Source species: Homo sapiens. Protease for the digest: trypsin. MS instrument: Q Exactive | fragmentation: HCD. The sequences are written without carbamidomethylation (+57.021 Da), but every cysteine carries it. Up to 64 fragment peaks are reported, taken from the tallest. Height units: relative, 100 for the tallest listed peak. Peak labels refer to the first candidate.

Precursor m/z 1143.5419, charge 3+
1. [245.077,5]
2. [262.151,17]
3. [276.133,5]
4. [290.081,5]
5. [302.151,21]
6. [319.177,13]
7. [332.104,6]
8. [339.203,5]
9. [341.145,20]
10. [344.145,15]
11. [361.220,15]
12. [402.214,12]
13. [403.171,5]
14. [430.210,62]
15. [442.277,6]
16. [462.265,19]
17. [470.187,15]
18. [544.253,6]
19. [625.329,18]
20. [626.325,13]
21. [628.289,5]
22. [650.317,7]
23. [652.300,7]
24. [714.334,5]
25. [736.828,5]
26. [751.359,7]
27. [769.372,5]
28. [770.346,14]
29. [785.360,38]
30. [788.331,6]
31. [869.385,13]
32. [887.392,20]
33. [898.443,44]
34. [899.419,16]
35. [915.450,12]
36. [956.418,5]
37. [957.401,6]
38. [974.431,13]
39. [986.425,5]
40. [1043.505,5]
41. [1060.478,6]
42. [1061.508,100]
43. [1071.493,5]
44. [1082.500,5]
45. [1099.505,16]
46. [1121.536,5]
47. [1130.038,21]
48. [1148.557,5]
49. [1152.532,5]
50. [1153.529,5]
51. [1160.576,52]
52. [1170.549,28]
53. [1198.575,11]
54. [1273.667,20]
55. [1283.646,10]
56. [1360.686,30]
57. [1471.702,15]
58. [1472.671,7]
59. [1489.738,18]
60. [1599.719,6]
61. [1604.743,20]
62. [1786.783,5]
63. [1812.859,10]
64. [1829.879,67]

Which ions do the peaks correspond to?
262.15 [y2 +SR] | 361.22 [y3 +V] | 462.27 [y4 +T] | 625.33 [y5 +Y] | 785.36 [y6 +C] | 898.44 [y7 +L] | 1061.51 [y8 +Y] | 1160.58 [y9 +V] | 1273.67 [y10 +L] | 1360.69 [y11 +S] | 1489.74 [y12 +E] | 1604.74 [y13 +D] | 1829.88 [y15 +PQ] | 915.45 [y15++] | 1130.04 [y19++] | 245.08 [b2 +ED] | 344.15 [b3 +V] | 788.33 [b7] | 887.39 [b8 +V] | 974.43 [b9 +S] | 1071.49 [b10 +P] | 1170.55 [b11 +V] | 1471.70 [b14 +PGF] | 1599.72 [b15 +Q] | 1043.51 [y8-H2O] | 1812.86 [y15-NH3] | 1121.54 [y19-NH3++] | 869.39 [b8-H2O] | 956.42 [b9-H2O] | 957.40 [b9-NH3] | 1152.53 [b11-H2O] | 1153.53 [b11-NH3] | 276.13 [int FQ] | 302.15 [int PGF] | 332.10 [int GCN] | 341.15 [int PQD] | 430.21 [int VLGC] | 470.19 [int PQDE] | 626.33 [int PVPGFQ]

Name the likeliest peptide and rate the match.
EDVLGCNVSPVPGFQPQDESLVYLCYTVSR
Assignment confidence: confident